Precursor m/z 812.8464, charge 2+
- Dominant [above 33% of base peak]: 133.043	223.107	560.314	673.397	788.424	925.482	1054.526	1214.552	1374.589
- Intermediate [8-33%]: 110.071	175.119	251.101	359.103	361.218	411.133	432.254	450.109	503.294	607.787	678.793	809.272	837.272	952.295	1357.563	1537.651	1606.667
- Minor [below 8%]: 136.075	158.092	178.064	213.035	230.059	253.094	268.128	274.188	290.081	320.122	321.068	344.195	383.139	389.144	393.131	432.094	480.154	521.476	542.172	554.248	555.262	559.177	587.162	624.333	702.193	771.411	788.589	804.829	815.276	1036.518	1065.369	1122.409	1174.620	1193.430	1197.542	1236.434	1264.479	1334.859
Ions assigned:
175.119  y1+
274.188  y2+
361.218  y3+
432.254  y4+
503.294  y5+
560.314  y6+
673.397  y7+
788.424  y8+
925.482  y9+
1054.526  y10+
1214.552  y11+
607.787  y11++
1374.589  y12+
1537.651  y13+
251.101  b2+
411.133  b3+
837.272  b6+
952.295  b7+
1065.369  b8+
1122.409  b9+
1193.430  b10+
1264.479  b11+
158.092  y1-NH3+
344.195  y3-NH3+
771.411  y8-NH3+
1036.518  y10-H2O+
1197.542  y11-NH3+
1357.563  y12-NH3+
678.793  y12-H2O++
223.107  a2+
383.139  a3+
809.272  a6+
253.094  int(HD)
290.081  int(C(cam)E)
321.068  int(C(cam)C(cam))
450.109  int(C(cam)C(cam)E)
110.071  imm H
133.043  imm C(cam)
136.075  imm Y
Proposed sequence: SYC(cam)C(cam)EHDLGAASVR - 99%
Elemental formula: C65H101N21O24S2
Calculated mass: 1623.6770 Da
Share of listed intensity explained: 88%
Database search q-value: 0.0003
Precursor neutral mass: 1623.678 Da
Residues whose order the peaks leave open: none

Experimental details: Proteins were cut into peptides with trypsin. Run on Orbitrap Fusion Lumos.